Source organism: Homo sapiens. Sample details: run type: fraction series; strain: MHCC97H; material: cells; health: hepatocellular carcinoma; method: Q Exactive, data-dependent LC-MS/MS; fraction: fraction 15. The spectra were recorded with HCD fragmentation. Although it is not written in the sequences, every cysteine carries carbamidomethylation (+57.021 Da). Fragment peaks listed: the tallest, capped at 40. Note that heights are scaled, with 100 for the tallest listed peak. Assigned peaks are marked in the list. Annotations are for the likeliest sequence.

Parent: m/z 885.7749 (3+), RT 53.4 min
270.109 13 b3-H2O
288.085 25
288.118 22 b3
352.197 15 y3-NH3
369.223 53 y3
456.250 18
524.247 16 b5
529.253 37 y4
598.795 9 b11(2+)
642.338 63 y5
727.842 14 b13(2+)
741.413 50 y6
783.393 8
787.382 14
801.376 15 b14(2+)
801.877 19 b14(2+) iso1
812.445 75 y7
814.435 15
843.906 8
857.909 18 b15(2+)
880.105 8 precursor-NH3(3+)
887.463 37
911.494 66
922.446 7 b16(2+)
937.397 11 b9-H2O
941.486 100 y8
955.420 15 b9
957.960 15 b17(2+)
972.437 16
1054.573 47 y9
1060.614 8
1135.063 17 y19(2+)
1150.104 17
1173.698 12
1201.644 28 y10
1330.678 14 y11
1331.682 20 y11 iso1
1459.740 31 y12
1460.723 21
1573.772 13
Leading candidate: GTEVHTDTNKIEEFLEAVLCPPR
Confidence: 0.99
Chemical formula: C115H183N31O39S; Calculated monoisotopic mass: 2654.3010 Da; Precursor error: +0.7 ppm; Explained intensity: 73%; Backbone bonds with an ion: 14 of 22; Protein: Chloride intracellular channel protein 1 (CLIC1, O00299); Protein's organism: Homo sapiens; Precursor neutral mass: 2654.303 Da